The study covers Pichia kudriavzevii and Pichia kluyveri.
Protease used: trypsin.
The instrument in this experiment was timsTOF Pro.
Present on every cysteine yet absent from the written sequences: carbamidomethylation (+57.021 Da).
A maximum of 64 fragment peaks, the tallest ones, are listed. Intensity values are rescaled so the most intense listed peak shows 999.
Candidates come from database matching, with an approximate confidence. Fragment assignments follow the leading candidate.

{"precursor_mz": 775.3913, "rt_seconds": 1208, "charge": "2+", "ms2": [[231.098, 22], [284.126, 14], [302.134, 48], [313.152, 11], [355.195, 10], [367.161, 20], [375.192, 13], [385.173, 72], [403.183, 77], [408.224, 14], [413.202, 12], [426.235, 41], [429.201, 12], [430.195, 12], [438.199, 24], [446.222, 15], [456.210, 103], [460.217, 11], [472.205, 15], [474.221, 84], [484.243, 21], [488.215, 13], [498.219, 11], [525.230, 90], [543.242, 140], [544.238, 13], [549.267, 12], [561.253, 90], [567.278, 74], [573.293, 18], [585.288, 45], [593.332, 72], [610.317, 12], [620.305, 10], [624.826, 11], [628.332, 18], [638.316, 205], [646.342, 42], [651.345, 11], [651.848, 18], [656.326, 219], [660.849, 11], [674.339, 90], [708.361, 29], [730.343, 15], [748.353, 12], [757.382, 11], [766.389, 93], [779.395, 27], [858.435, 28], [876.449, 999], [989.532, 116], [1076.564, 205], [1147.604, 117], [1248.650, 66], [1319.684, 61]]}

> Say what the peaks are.
593.332 = y_5, 708.361 = y_6 +D, 779.395 = y_7 +A, 876.449 = y_8 +P, 989.532 = y_9 +I, 1076.564 = y_10 +S, 1147.604 = y_11 +A, 1248.650 = y_12 +T, 624.826 = y_12++, 1319.684 = y_13 +A, 231.098 = b_2 +TE, 302.134 = b_3 +A, 403.183 = b_4 +T, 474.221 = b_5 +A, 561.253 = b_6 +S, 674.339 = b_7 +I, 858.435 = y_8-H2O, 651.345 = y_13-H2O++, 284.126 = b_3-H2O, 385.173 = b_4-H2O, 456.210 = b_5-H2O, 543.242 = b_6-H2O, 656.326 = b_7-H2O, 646.342 = a_7, 766.389 = p-H2O++, 488.215 = internal PADGF

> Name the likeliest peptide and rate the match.
TEATASIPADGFLEK [99%]

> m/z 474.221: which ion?
The identity of the m/z 474.221 peak is b_5: the first 5 residues (TEATA), charge 1+.